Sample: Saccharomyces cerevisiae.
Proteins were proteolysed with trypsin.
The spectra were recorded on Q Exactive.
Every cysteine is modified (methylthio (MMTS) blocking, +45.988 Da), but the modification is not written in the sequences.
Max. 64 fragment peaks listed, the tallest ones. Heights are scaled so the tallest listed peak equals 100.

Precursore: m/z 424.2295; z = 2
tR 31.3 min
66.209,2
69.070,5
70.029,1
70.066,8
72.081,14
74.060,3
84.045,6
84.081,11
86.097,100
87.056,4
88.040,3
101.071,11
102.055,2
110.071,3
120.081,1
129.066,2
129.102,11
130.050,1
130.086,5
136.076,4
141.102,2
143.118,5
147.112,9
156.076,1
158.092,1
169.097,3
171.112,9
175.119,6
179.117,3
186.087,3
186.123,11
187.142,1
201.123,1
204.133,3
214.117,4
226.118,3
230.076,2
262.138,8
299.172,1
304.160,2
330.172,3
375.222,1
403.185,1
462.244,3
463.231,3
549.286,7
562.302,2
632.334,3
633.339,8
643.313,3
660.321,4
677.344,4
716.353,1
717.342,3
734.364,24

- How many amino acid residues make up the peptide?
  The peptide is 8 residues long.

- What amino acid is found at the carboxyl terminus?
  K = lysine.

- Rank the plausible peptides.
  IGQSSIDK
Estimated probability: 99%

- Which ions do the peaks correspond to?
  imm(Q-NH3) 84.045 | imm(K-NH3) 84.081 | imm(L/I) 86.097 | imm(D) 88.040 | imm(Q) 101.071 | y1-H2O 129.102 | y1-NH3 130.086 | a2 143.118 | y1 147.112 | internal GQ-CO 158.092 | b2 171.112 | internal GQ 186.087 | internal SI 201.123 | y2 262.138 | b3 299.172 | y6-H2O++ 330.172 | y3 375.222 | y5 549.286 | y6-NH3 660.321 | y6 677.344 | y7-H2O 716.353 | y7-NH3 717.342 | y7 734.364

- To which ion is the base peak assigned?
  Peak at m/z 86.097, assigned imm(L/I): the immonium ion of leucine or isoleucine.

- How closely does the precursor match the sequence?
  Theory gives m/z 424.2296; the error is then -0.3 ppm.

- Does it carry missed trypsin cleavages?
  No, none.

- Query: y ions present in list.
  y1, y2, y3, y5, y6 and y7.